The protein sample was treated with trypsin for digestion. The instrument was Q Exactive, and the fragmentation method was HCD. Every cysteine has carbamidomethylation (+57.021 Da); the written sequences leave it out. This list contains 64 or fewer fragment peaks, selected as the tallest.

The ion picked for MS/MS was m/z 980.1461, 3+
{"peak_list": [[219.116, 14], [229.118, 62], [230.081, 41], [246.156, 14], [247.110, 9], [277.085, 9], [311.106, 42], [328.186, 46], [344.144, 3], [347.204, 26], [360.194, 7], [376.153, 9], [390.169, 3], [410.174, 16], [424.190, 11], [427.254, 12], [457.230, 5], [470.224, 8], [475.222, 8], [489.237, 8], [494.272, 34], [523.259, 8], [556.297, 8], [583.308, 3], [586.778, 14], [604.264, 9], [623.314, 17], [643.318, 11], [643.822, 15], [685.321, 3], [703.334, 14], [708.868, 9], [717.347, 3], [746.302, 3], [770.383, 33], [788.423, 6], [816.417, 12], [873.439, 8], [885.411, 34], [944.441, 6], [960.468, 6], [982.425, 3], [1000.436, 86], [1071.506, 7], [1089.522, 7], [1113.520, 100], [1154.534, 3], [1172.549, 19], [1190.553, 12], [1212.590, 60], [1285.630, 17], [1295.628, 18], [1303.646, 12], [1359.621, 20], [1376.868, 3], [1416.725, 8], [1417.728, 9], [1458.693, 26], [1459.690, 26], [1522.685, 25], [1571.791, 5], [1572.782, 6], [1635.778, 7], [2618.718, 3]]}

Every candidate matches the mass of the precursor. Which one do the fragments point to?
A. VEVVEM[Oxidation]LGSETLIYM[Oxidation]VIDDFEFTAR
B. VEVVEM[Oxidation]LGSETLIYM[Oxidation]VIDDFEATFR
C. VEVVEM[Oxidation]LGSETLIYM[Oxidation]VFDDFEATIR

Option A. Matching the b and y ions to the spectrum gives 24 for A, 22 for B and 17 for C.

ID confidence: 99%
Assigned peaks: 246.16 (y2+) | 347.20 (y3+) | 494.27 (y4+) | 623.31 (y5+) | 770.38 (y6+) | 885.41 (y7+) | 1000.44 (y8+) | 1113.52 (y9+) | 1212.59 (y10+) | 1359.62 (y11+) | 1522.69 (y12+) | 1635.78 (y13+) | 229.12 (b2+) | 328.19 (b3+) | 427.25 (b4+) | 556.30 (b5+) | 703.33 (b6+) | 816.42 (b7+) | 873.44 (b8+) | 960.47 (b9+) | 1089.52 (b10+) | 1190.55 (b11+) | 1303.65 (b12+) | 1416.73 (b13+) | 982.43 (y8-H2O+) | 1295.63 (y11-CH4SO+) | 1458.69 (y12-CH4SO+) | 685.32 (b6-H2O+) | 1071.51 (b10-H2O+) | 1172.55 (b11-H2O+) | 1285.63 (b12-H2O+) | 788.42 (a7+) | 219.12 (internal M[Oxidation]V-CO) | 247.11 (internal M[Oxidation]V) | 277.09 (internal EM[Oxidation]) | 311.11 (internal YM[Oxidation]) | 344.14 (internal IDD) | 360.19 (internal M[Oxidation]VI) | 376.15 (internal VEM[Oxidation]) | 390.17 (internal EM[Oxidation]L) | 410.17 (internal YM[Oxidation]V) | 424.19 (internal IYM[Oxidation]) | 457.23 (internal EVVE) | 475.22 (internal VVEM[Oxidation]) | 489.24 (internal VEM[Oxidation]L) | 523.26 (internal IYM[Oxidation]V) | 1417.73 (b13+ M+1) | 1459.69 (y12-CH4SO+ M+1)